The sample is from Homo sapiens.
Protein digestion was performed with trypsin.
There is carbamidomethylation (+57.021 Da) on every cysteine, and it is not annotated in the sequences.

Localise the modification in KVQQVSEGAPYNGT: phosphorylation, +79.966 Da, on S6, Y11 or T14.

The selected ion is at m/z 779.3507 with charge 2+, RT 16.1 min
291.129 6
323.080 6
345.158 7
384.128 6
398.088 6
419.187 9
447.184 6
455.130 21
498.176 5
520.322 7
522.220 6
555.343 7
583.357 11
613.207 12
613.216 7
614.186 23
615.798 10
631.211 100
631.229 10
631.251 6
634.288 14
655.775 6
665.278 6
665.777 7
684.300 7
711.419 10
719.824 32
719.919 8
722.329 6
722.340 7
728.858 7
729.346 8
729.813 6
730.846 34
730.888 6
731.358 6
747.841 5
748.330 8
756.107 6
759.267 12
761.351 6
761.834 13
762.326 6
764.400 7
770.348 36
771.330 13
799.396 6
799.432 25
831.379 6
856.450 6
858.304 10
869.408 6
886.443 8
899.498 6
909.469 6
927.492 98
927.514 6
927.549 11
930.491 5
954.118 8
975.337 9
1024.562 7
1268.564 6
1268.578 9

Modified at Y11: KVQQVSEGAPY(+79.97)NGT. The ions y3 at 291.129, b11^2 at 634.288 and b13^2 at 719.824 fit Y11 and not T14. The ions y5 at 631.211, b7 at 799.432 and b9 at 927.492 fit Y11 and not S6.

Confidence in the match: 99%
Labelled peaks:
mz,ion
631.211,y5
927.492,b9
770.348,precursor-H2O^2
719.824,b13^2
799.432,b7
614.186,y5-NH3
455.130,int(PY(+79.97)N)
634.288,b11^2
613.207,y5-H2O
759.267,y7
583.357,b5
975.337,y9
1024.562,b10
909.469,b9-H2O
291.129,y3
899.498,a9
856.450,b8